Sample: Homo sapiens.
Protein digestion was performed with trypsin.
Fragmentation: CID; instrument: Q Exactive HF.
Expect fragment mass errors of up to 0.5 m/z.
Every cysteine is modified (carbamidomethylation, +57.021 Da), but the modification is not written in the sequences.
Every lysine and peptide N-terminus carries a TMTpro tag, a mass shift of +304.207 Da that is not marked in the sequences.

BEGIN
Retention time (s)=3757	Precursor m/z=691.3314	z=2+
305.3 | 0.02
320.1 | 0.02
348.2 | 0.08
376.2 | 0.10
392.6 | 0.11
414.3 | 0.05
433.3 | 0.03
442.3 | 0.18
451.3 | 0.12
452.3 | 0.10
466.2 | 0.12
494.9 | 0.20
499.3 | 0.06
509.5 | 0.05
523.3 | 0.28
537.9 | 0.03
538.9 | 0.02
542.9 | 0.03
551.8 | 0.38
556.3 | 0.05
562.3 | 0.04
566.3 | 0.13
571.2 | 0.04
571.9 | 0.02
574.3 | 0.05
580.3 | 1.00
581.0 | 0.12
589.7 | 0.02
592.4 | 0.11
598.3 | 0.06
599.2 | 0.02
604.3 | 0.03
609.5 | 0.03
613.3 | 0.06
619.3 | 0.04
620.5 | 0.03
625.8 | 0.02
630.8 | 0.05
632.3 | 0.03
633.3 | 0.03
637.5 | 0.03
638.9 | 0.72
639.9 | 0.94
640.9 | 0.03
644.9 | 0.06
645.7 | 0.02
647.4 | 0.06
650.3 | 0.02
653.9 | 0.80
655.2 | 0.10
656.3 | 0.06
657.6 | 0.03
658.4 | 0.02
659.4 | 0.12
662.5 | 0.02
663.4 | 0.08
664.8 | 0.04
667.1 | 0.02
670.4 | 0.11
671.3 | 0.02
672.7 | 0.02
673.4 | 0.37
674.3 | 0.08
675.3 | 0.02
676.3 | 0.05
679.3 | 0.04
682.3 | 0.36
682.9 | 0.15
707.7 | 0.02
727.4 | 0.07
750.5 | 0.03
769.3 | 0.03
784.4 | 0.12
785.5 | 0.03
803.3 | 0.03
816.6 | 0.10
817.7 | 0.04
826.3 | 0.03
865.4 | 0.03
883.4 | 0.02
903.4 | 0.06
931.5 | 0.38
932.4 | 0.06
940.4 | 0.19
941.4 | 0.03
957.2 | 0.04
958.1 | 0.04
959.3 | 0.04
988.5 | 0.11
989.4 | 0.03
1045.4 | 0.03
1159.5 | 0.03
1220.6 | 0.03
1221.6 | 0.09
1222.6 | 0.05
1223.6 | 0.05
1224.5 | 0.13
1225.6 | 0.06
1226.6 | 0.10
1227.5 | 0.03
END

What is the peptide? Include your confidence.
HGGGGGGFGGGGFG
Est. probability: 99%

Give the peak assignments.
451.3 y6+; 598.3 y7+; 655.2 y8+; 769.3 y10+; 826.3 y11+; 883.4 y12+; 940.4 y13+; 442.3 b1+; 499.3 b2+; 556.3 b3+; 613.3 b4+; 670.4 b5+; 727.4 b6+; 784.4 b7+; 931.5 b8+; 988.5 b9+; 494.9 b9++; 1045.4 b10+; 523.3 b10++; 551.8 b11++; 1159.5 b12+; 580.3 b12++; 653.9 b13++; 376.2 y5-H2O+; 865.4 y12-H2O+; 414.3 a1+; 903.4 a8+; 682.3 precursor-H2O++; 599.2 y7+ M+1; 671.3 b5+ M+1; 785.5 b7+ M+1; 932.4 b8+ M+1; 941.4 y13+ M+1; 989.4 b9+ M+1

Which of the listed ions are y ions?
y6, y7, y8, y10, y11, y12 and y13.